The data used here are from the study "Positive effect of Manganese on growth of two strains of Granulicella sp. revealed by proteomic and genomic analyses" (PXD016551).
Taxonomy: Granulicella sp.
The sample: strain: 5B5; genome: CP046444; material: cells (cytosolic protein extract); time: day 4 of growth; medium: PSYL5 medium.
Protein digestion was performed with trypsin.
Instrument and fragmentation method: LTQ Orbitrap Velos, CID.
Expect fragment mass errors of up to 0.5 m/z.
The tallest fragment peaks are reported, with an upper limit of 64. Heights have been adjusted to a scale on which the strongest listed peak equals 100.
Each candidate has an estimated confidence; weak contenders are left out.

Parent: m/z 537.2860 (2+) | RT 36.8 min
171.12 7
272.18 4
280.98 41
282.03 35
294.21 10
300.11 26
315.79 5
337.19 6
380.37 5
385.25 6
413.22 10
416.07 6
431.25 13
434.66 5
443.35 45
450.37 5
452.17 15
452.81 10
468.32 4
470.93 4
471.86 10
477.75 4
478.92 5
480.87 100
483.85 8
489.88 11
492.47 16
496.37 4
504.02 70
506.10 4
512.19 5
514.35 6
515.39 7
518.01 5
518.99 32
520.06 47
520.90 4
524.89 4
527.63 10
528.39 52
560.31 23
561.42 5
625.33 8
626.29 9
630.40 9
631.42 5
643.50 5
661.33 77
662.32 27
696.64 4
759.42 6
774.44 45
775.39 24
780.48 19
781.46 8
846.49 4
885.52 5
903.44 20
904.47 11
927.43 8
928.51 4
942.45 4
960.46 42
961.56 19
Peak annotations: b2 (171.12) | a3 (272.18) | y4++ (280.98) | y2 (294.21) | b3 (300.11) | a4 (385.25) | b4 or y3-H2O (413.22) | y3 (431.25) | y7++ (452.17) | y8-H2O++ (471.86) | y8++ (480.87) | b5-H2O (496.37) | b5 (514.35) | precursor-H2O++ (528.39) | y4 (560.31) | y4 M+1 (561.42) | b6-H2O (625.33) | y5 (661.33) | y5 M+1 (662.32) | y6 (774.44) | y6 M+1 (775.39) | b7 (780.48) | b7 M+1 (781.46) | y7-H2O (885.52) | y7 (903.44) | y7 M+1 (904.47) | b8 (927.43) | b8 M+1 (928.51) | y8-H2O (942.45) | y8 (960.46) | y8 M+1 (961.56)
Peptide: IGELTEHFK
Confidence: 99%
Backbone bonds with an ion: 8 of 8; Protein: Small ribosomal subunit protein uS15 (rpsO, A0A4V1L5H8); Protein positions: 35-43; Precursor neutral mass: 1072.557 Da